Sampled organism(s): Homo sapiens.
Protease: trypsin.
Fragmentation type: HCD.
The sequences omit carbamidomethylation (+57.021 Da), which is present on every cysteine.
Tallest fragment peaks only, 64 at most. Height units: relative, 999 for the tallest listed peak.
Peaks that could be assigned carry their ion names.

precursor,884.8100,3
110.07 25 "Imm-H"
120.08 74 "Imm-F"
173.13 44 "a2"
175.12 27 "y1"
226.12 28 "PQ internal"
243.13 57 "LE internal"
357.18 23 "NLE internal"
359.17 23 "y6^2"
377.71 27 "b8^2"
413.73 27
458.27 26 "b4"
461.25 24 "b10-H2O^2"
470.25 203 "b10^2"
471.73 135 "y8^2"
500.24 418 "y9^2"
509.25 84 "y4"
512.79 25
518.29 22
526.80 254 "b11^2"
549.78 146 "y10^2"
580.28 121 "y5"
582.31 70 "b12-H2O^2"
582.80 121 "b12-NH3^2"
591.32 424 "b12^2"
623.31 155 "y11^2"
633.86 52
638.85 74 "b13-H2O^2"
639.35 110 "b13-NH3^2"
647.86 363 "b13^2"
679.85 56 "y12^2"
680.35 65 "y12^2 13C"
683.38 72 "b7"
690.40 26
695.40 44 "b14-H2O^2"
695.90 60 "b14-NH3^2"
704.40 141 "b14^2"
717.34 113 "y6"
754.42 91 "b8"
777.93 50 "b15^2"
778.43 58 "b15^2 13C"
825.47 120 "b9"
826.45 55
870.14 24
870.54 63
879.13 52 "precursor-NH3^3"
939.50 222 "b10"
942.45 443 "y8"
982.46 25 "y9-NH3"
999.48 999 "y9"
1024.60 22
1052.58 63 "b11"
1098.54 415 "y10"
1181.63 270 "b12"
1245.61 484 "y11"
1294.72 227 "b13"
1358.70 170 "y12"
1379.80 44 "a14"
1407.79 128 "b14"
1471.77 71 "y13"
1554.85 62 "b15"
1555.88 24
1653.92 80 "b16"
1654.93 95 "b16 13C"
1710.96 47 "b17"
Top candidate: TVRTPGAAANLELIFVGPQHAGNYR
ID confidence: 99%
Modified residues: none; Chemical formula: C118H186N36O34; Calculated monoisotopic mass: 2651.3932 Da; Bond coverage: 16 of 24; Protein match: Alpha-1B-glycoprotein (A1BG, P04217); Residues: 445-469; Taxon: Homo sapiens; Measured neutral mass: 2651.408 Da; Order not fixed by the main ion series: T1-T4, P5-A7, P18-Q19, G22-Y24